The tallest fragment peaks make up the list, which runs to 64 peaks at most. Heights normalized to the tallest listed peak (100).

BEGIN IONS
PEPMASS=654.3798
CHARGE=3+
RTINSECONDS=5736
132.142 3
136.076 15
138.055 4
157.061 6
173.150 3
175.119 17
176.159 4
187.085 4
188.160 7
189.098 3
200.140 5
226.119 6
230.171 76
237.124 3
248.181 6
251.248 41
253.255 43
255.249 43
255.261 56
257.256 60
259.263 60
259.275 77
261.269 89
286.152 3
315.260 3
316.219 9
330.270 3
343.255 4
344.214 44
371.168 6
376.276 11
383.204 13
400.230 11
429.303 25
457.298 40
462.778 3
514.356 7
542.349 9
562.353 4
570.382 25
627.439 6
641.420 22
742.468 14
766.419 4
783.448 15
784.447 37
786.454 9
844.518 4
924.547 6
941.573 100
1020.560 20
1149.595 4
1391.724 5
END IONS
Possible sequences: {"(tmt)-NIIATYDPSK(tmt)PQR": "firm"}
Mods: a TMT 6/10/11-plex tag on the N-terminus and a TMT 6/10/11-plex tag on K10
Theoretical neutral mass: 1960.1148 Da
Matched intensity: 42%
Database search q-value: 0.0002
Protein: glutaminyl-peptide cyclotransferase (MGAL_10B008203, A0A8B6DG82)
Residues: 97-109
Taxon: Mytilus galloprovincialis
Neutral mass: 1960.118 Da
Peak annotations:
136.076	imm(Y)
175.119	y(1)
230.171	whole tag
286.152	y(2)-NH3
316.219	a(1)
344.214	b(1)
383.204	y(3)-NH3
400.230	y(3)
429.303	a(2)
457.298	b(2)
462.778	y(6)-NH3++
542.349	internal-PSK(tmt)
570.382	b(3)
641.420	b(4)
742.468	b(5)
844.518	y(5)
924.547	y(6)-NH3
941.573	y(6)
1020.560	b(7)

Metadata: Taxon: Mytilus galloprovincialis. Recorded for this sample: material: oocytes; multiplexed conditions: seawater control, DMSO 1.5 M, ethylene glycol 1.5 M, each cryoprotectant with flash freezing or monitored slow freezing; fraction: 6. The proteins had been digested by trypsin. MS used: LTQ Orbitrap Elite.